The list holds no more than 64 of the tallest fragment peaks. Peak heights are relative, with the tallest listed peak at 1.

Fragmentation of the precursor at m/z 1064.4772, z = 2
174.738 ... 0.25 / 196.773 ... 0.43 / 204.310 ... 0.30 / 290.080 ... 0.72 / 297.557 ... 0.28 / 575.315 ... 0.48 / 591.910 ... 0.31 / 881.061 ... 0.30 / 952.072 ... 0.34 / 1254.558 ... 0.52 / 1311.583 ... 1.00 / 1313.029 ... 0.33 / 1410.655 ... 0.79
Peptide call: EC(+57.02)IESVVGADDYSQSQVNK - strong, 90%
Mods: carbamidomethylation on C2 | Calculated mass: 2126.9426 Da | Precursor mass error: -1.3 ppm | Backbone bonds with an ion: 5 of 18 | Protein match: Dynein light chain Tctex-type 1 (LOC127378719, A0A8C4DER4) | Residues: 23-41 | Organism: Dicentrarchus labrax | Neutral mass: 2126.940 Da | Stretches of unproven order: E1-C2, I3-V6, A9-Q14, S15-K19
Peak assignments: 575.315 -> y5, 1254.558 -> y11, 1311.583 -> y12 +G, 1410.655 -> y13 +V, 290.080 -> b2 +EC(+57.02)

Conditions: Sample origin: Dicentrarchus labrax. Recorded for this sample: material: liver; time: 85 days of feeding. Digest: trypsin. Source instrument: Q Exactive.